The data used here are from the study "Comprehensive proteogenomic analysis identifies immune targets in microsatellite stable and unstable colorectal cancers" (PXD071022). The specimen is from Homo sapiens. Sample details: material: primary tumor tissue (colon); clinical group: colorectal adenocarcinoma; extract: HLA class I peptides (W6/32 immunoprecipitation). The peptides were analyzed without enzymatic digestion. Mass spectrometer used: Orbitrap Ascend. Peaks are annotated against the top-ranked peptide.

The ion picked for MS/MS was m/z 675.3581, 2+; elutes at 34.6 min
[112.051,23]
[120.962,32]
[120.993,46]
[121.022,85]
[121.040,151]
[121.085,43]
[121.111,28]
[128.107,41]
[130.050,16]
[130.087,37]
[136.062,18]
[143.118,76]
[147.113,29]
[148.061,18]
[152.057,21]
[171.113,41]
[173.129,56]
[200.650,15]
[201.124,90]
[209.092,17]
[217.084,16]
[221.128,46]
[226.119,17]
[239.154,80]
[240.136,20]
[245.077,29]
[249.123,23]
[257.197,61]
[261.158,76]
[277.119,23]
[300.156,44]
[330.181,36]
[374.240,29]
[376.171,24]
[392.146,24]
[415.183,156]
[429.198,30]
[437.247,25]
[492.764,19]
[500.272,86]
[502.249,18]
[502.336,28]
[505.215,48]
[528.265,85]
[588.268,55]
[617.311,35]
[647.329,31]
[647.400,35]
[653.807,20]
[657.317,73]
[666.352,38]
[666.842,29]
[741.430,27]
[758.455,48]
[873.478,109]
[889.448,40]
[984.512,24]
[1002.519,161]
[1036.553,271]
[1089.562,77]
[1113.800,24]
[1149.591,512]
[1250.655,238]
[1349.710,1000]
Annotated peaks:
147.113	y1
261.158	y2
374.240	y3
502.336	y4
758.455	y6
873.478	y7
437.247	y7(2+)
1002.519	y8
1149.591	y9
1250.655	y10
201.124	b2
1089.562	b9
130.087	y1-NH3
741.430	y6-NH3
984.512	y8-H2O
492.764	y8-H2O(2+)
617.311	y10-NH3(2+)
330.181	b3-H2O
173.129	a2
666.352	parent-H2O(2+)
666.842	parent-NH3(2+)
1349.710	parent
392.146	int FED
Sequences that fit:
  VTFEDQQKINK (0.99)
Modified residues: none
Elemental formula: C59H96N16O20
Theoretical neutral mass: 1348.6987 Da
Mass error: +2.2 ppm
Matched intensity: 58%
Backbone bonds with an ion: 9 of 10
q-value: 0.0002
Neutral mass: 1348.702 Da
Order not shown by the fragments: none